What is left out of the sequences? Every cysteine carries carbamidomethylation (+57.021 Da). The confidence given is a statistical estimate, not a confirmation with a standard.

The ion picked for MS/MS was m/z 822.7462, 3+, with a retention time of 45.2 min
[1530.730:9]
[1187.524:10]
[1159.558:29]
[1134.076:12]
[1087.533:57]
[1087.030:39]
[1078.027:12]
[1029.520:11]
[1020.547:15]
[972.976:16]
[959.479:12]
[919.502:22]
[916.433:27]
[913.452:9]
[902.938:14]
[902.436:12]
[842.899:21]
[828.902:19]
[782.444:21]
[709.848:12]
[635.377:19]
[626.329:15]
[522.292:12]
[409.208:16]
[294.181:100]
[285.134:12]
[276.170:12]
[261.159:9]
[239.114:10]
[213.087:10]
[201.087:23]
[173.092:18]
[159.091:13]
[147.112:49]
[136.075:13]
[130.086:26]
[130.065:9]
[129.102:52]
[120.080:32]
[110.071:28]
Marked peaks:
147.11  y1
294.18  y2
409.21  y3
522.29  y4
635.38  y5
782.44  y6
919.50  y7
1020.55  y8
201.09  b2
1159.56  b10
842.90  b14^2
916.43  b15^2
972.98  b16^2
1029.52  b17^2
1087.03  b18^2
129.10  y1-H2O
130.09  y1-NH3
276.17  y2-H2O
1078.03  b18-H2O^2
173.09  a2
239.11  int TH
261.16  int FL
285.13  int HF
110.07  immonium H
120.08  immonium F
159.09  immonium W
1087.53  b18^2 iso1
Leading candidate: AELTDRKETDTWTHFLLDFK (99%)
Mods: none | Formula: C112H168N28O35 | Intensity explained: 82% | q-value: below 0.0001 | Precursor neutral mass: 2465.217 Da | Residues whose order the peaks leave open: A1-E2, L3-D10, T11-W12

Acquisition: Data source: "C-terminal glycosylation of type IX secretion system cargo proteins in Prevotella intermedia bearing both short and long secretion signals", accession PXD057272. Sample source (organism): Prevotella intermedia ATCC 25611 = DSM 20706. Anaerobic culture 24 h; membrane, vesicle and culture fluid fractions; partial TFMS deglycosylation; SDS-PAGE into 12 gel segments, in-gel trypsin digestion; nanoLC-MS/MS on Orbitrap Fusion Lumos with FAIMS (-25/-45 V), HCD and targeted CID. Proteolysis was carried out with trypsin. Mass spectrometer used: Orbitrap Fusion Lumos.